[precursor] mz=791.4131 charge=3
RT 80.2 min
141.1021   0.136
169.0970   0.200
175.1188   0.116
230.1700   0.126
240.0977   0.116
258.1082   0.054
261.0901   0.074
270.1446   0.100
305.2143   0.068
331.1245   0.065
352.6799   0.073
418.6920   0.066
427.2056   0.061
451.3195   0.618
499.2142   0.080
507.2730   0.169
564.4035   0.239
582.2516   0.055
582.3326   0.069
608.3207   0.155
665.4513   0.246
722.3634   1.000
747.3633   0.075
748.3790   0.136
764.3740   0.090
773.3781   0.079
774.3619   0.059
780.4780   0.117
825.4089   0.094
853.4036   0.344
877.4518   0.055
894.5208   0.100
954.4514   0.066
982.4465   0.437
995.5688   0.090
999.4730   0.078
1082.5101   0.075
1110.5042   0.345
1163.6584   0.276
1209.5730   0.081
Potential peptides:
#1 [TMTpro]-SDTNMEQVPATNDTIK[TMTpro]	99%
Modifications: a TMTpro tag on the N-terminus and a TMTpro tag on K16 | Monoisotopic mass: 2371.2186 Da | Mass error: -0.5 ppm | Share of listed intensity explained: 84% | Bonds covered: 13 of 15 | Organism: Homo sapiens | Order not shown by the fragments: S1-D2, P9-A10
Marked peaks: y1 451.3195; y2 564.4035; y3 665.4513; y4 780.4780; y5 894.5208; y6 995.5688; y8 1163.6584; y8++ 582.3326; b2 507.2730; b3 608.3207; b4 722.3634; b5 853.4036; b6 982.4465; b7 1110.5042; b8 1209.5730; a5 825.4089; a6 954.4514; a7 1082.5101; internal PA-CO 141.1021; internal PA 169.0970; internal EQ-H2O 240.0977; internal EQ 258.1082; internal ME 261.0901; internal PAT 270.1446; internal DTN 331.1245; internal PATND 499.2142; cleaved tag 305.2143

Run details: Species of origin: Homo sapiens. Digestion: trypsin. How were the spectra acquired? On Orbitrap Exploris 480, using HCD.